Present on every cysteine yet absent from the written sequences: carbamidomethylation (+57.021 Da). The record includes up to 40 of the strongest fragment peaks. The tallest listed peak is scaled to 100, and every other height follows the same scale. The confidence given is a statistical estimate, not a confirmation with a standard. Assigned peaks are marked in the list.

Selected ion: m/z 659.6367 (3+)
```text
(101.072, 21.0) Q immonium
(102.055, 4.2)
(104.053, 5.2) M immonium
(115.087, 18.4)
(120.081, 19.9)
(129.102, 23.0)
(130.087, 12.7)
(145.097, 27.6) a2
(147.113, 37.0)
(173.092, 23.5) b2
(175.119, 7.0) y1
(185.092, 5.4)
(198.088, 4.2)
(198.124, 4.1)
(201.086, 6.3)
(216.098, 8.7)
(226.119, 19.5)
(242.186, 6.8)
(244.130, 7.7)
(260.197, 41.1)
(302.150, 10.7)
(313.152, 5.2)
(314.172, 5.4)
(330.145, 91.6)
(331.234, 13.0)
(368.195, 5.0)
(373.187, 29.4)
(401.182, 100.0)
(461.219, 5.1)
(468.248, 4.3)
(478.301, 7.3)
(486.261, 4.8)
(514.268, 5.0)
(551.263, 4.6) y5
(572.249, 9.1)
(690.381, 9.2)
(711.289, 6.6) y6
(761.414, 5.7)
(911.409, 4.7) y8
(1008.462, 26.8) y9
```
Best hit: TAPSAGMQPQPSLCSSAMR
Assignment confidence: fairly confident, 90%
Modified residues: only the fixed ones | Calculated monoisotopic mass: 1975.8914 Da | Explained intensity: 19% | Bond coverage: 6 of 18 | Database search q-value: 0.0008 | Protein match: calcium/calmodulin-dependent protein kinase (CAMK2G, A0ABI7ZY29) | Taxon: Felis catus | Measured neutral mass: 1975.888 Da | Residues whose order the peaks leave open: T1-A2, P3-Q10, S12-L13, S15-M18

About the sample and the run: The origin of the sample is Felis catus. Experimental condition: material: brain tissue; health: healthy. The protease used was trypsin. Run on Q Exactive HF, fragmented with HCD.